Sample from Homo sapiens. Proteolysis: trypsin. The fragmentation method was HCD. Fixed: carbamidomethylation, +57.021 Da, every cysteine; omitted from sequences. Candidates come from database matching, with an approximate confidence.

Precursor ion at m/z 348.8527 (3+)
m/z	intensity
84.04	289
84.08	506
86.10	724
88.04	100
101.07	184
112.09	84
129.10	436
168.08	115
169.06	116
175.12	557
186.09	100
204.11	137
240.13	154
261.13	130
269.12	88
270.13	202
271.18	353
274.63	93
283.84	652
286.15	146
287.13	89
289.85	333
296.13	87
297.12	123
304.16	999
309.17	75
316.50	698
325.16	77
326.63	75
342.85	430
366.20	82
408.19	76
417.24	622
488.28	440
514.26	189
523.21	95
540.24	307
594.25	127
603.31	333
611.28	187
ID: QGQKDALER, probability 99%
Modifications: none
Formula: C42H73N15O16
Calculated mass: 1043.5360 Da
Mass error: +0.3 ppm
Explained intensity: 64%
Cleavages seen: 7 of 8
Neutral mass: 1043.536 Da
Order not fixed by the main ion series: Q1-G2
Peaks accounted for:
  84.04 E-H2O immonium
  84.08 K-NH3 immonium
  86.10 L/I immonium
  88.04 D immonium
  101.07 a1
  112.09 R-NH3 immonium
  168.08 b2-H2O
  169.06 b2-NH3
  175.12 y1
  186.09 b2
  270.13 b5-H2O 2+
  286.15 a3
  287.13 y2-NH3
  296.13 b3-H2O
  297.12 b3-NH3
  304.16 y2
  342.85 precursor-H2O 3+
  366.20 y6 2+
  417.24 y3
  488.28 y4
  540.24 b5-NH3
  603.31 y5
  611.28 b6-NH3